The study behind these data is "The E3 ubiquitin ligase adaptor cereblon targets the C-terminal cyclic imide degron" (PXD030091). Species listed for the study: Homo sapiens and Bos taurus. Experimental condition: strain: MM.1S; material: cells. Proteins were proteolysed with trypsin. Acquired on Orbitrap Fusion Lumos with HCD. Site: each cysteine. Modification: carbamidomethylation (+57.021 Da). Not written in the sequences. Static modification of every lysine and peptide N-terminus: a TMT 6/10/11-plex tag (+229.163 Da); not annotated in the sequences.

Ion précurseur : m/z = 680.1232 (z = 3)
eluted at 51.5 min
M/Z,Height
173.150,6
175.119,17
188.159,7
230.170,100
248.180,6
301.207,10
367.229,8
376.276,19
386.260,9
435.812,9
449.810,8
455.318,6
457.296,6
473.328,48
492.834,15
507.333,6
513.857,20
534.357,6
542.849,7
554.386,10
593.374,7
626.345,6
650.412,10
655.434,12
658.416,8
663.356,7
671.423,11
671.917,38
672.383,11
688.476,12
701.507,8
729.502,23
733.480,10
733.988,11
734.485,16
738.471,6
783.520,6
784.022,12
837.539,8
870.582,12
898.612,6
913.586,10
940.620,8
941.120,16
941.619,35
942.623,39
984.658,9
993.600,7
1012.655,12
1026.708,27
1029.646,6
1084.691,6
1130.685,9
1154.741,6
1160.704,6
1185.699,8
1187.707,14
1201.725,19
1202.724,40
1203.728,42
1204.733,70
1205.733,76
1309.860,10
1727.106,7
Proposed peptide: AAKPSVPKVPK
Assignment confidence: 0.99
Modifications: only the fixed ones
Monoisotopic mass: 2037.3486 Da
Precursor mass error: -0.4 ppm
Matched intensity: 37%
Backbone bonds with an ion: 7 of 10
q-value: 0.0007
Measured neutral mass: 2037.348 Da
Peak assignments: {"tag ion": 230.170, "b1": 301.207, "y1": 376.276, "y2-18": 455.318, "b5^2": 457.296, "y2": 473.328, "y5^2": 513.857, "y3-18": 554.386, "y8^2": 655.434, "a3": 701.507, "b3": 729.502, "b8^2": 733.988, "b8^2 iso1": 734.485, "internal-PSVPK": 738.471, "b9^2": 783.520, "b9^2 iso1": 784.022, "internal-PSVPKV": 837.539, "b5": 913.586, "a6": 984.658, "b6": 1012.655, "y5": 1026.708, "y8": 1309.860}